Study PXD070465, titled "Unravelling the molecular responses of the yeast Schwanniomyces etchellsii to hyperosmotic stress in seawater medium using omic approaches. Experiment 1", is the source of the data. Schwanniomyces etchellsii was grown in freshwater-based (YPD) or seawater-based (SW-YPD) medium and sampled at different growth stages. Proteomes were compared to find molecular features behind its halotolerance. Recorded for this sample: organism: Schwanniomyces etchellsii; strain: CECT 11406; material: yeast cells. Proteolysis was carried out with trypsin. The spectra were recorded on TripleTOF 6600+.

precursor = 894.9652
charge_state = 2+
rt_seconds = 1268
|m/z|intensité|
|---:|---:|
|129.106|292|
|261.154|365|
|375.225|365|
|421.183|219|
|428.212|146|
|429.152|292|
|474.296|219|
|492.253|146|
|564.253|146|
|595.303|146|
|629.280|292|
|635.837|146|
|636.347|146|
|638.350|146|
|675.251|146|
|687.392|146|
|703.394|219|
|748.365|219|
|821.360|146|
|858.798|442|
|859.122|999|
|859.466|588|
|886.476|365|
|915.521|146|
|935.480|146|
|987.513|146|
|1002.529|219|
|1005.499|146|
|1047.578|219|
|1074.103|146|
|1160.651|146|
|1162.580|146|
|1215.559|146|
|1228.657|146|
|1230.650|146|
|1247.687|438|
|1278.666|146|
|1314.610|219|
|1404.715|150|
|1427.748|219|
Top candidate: [-17.0265]-QTESLSLDKETVLTNK (probable, 90%)
Modifications: cyclisation to pyroglutamate on the N-terminus; Formula: C76H129N19O30; Calculated monoisotopic mass: 1787.9153 Da; Precursor error: +0.3 ppm; Intensity explained: 23%; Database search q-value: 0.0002
What each peak is: y2+ = 261.154, b6+ = 629.280, y8-NH3+ = 915.521, y9+ = 1047.578, y10+ = 1160.651, b11+ = 1215.559, y11-NH3+ = 1230.650, y11+ = 1247.687, b13+ = 1427.748